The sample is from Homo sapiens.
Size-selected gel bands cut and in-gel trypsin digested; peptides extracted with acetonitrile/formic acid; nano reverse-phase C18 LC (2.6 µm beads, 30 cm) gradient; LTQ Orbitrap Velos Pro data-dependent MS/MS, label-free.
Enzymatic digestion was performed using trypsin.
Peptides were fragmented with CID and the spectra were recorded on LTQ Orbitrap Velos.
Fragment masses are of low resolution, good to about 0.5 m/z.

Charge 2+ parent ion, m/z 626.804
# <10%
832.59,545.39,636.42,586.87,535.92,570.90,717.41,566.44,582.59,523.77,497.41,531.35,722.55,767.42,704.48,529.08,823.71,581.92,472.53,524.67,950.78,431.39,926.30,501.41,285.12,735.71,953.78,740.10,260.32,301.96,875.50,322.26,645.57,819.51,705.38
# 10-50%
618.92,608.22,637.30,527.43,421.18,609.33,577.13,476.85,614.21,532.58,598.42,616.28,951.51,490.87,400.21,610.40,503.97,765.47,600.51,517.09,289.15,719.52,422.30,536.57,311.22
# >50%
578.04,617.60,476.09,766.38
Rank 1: WDGKETN(+0.98)FVR
Match probability: 0.95
Mods: deamidation on N7
Formula: C56H81N15O18
Theoretical neutral mass: 1251.5884 Da
Share of listed intensity explained: 29%
Source protein: Fatty acid-binding protein, brain (FABP7, O15540)
Position in protein: 98-107
Organism: Homo sapiens
Observed mass: 1251.593 Da
Assigned peaks: 285.12 = b2-NH3 | 421.18 = y3 | 476.09 = y8 2+ | 616.28 = b5 | 617.60 = prec-H2O 2+ | 637.30 = y5 | 717.41 = b6 | 766.38 = y6 | 767.42 = y6 13C | 951.51 = y8